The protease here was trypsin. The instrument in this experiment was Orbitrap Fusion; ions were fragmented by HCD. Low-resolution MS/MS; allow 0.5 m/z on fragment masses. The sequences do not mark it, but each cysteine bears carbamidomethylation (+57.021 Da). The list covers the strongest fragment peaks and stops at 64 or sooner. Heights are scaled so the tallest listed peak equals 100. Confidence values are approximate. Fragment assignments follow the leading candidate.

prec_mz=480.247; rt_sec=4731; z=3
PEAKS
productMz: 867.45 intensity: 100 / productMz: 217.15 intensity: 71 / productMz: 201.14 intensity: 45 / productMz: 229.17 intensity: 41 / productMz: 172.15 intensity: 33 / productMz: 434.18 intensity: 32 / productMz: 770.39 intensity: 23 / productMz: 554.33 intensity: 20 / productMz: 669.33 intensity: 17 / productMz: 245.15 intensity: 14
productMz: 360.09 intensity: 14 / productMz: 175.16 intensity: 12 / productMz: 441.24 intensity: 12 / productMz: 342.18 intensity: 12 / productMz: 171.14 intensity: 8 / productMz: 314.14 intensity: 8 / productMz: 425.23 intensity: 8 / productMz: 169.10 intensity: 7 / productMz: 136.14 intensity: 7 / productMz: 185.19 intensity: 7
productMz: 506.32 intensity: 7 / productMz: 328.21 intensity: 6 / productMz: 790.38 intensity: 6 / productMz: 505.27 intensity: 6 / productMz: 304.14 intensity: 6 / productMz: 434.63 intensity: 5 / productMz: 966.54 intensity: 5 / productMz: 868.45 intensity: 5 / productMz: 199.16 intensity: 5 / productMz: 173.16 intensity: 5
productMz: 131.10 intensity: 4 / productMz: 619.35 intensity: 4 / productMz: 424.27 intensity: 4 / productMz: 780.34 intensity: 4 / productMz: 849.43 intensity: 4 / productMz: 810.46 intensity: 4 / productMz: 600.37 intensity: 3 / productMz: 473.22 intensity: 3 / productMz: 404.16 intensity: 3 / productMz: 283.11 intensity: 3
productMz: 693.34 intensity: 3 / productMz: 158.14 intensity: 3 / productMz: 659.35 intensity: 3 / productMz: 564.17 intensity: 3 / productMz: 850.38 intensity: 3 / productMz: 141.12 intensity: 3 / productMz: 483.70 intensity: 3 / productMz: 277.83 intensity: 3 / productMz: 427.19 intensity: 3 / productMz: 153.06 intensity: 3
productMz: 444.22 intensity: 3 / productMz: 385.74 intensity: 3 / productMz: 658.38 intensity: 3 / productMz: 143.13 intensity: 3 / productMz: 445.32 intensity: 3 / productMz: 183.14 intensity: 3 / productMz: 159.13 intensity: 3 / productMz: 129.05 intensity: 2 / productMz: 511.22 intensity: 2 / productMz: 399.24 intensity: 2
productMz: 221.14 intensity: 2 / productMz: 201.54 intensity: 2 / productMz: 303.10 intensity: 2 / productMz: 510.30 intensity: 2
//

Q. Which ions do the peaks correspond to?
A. 867.45 (y7); 217.15 (a2); 434.18 (y7(2+)); 770.39 (y6 or b7); 554.33 (y4); 669.33 (y5 or b6); 245.15 (b2); 360.09 (b3); 175.16 (y1); 441.24 (y3); 342.18 (b3-18); 304.14 (y2); 966.54 (y8); 868.45 (y7 iso1); 849.43 (y7-18); 473.22 (b4); 158.14 (y1-17)

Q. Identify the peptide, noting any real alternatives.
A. MLDLVPTDIHER
Chance of being right: 0.99
Other contenders: none

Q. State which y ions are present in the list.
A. y1, y2, y3, y4, y7 and y8.

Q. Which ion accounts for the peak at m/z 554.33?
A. The m/z 554.33 peak is y4, meaning the last 4 residues (IHER), charge 1+.

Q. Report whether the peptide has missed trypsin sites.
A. No, none.

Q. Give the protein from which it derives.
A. Fructose-1,6-bisphosphatase, cytosolic (AB1Y20_002302, A0AB34JBB3), residues 308 to 319.